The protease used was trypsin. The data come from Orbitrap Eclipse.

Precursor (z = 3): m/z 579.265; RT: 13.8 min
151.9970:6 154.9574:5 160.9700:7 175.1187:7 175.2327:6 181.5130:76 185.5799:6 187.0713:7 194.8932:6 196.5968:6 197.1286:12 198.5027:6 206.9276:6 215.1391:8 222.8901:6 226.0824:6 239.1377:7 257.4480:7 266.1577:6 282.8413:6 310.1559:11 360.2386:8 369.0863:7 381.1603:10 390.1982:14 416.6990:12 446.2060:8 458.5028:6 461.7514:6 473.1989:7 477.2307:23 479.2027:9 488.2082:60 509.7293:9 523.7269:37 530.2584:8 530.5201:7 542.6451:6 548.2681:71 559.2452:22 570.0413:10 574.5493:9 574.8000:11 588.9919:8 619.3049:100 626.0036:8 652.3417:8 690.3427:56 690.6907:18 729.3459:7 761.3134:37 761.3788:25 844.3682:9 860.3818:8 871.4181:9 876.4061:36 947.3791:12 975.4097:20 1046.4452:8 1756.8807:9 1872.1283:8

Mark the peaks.
390.1982 y3 | 477.2307 y4 | 548.2681 y5 | 619.3049 y6 | 310.1559 y6++ | 690.3427 y7 | 761.3788 y8 | 876.4061 y9 | 446.2060 b4 | 761.3134 b7 | 381.1603 b7++ | 860.3818 b8 | 975.4097 b9 | 488.2082 b9++ | 1046.4452 b10 | 523.7269 b10++ | 559.2452 b11++ | 530.2584 y5-H2O | 479.2027 b9-H2O++ | 187.0713 internal DA

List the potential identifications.
MDKAEDAVDAAAASNEK
Probability: 99%

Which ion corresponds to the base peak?
m/z 619.3049 is identified as y6, representing the last 6 residues (AASNEK), charge 1+.

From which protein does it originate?
Fungal lipase-type domain-containing protein (CHLRE_09g390615v5, A0A2K3DE56), residues 402 to 418.

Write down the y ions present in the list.
y3, y4, y5, y6, y7, y8 and y9.